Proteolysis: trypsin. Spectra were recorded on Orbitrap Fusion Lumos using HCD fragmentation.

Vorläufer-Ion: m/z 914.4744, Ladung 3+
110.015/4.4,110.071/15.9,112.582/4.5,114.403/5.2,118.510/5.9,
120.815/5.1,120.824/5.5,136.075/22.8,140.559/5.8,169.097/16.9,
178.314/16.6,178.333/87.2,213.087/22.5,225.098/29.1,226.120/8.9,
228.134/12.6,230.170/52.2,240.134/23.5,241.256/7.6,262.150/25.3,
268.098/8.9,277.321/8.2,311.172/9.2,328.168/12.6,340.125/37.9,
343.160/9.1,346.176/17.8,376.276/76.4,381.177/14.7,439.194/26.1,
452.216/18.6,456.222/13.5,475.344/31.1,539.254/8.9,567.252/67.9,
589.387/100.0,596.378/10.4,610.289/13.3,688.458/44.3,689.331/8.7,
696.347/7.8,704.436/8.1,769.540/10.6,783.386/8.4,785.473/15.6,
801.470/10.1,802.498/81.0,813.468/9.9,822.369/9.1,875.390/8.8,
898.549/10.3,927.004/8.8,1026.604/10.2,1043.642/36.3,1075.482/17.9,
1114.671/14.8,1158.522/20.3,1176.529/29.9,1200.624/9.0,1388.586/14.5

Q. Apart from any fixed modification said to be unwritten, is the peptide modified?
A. Yes. Reportable: a TMT 6/10/11-plex tag on K24.

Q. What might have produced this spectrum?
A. SHDVQPFTYTPDPAAAGALNVNVK(tmt)
P(correct): 0.99

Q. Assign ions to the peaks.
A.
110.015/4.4 ?,110.071/15.9 immonium H,112.582/4.5 ?,114.403/5.2 ?,118.510/5.9 ?,
120.815/5.1 ?,120.824/5.5 ?,136.075/22.8 immonium Y,140.559/5.8 ?,169.097/16.9 PA internal,
178.314/16.6 ?,178.333/87.2 ?,213.087/22.5 PD internal,225.098/29.1 b2,226.120/8.9 QP internal,
228.134/12.6 VQ internal,230.170/52.2 cleaved tag,240.134/23.5 PAA internal,241.256/7.6 ?,262.150/25.3 ?,
268.098/8.9 ?,277.321/8.2 ?,311.172/9.2 PAAA internal,328.168/12.6 PFT-H2O internal,340.125/37.9 b3,
343.160/9.1 DVQ internal,346.176/17.8 PFT internal,376.276/76.4 y1,381.177/14.7 PDPA internal,439.194/26.1 b4,
452.216/18.6 PDPAA internal,456.222/13.5 ?,475.344/31.1 y2,539.254/8.9 a5,567.252/67.9 b5,
589.387/100.0 y3,596.378/10.4 ?,610.289/13.3 PFTYT internal,688.458/44.3 y4,689.331/8.7 ?,
696.347/7.8 ?,704.436/8.1 ?,769.540/10.6 ?,783.386/8.4 ?,785.473/15.6 y5-NH3,
801.470/10.1 ?,802.498/81.0 y5,813.468/9.9 ?,822.369/9.1 ?,875.390/8.8 ?,
898.549/10.3 y6-NH3,927.004/8.8 ?,1026.604/10.2 ?,1043.642/36.3 y8,1075.482/17.9 b9,
1114.671/14.8 y9,1158.522/20.3 b10-H2O,1176.529/29.9 b10,1200.624/9.0 ?,1388.586/14.5 ?

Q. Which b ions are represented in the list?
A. b2, b3, b4, b5, b9 and b10.

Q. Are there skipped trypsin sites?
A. No, none.

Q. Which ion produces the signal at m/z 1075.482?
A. The annotation at m/z 1075.482 is b9, which stands for the first 9 residues (SHDVQPFTY), charge 1+.

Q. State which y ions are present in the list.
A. y1, y2, y3, y4, y5, y8 and y9.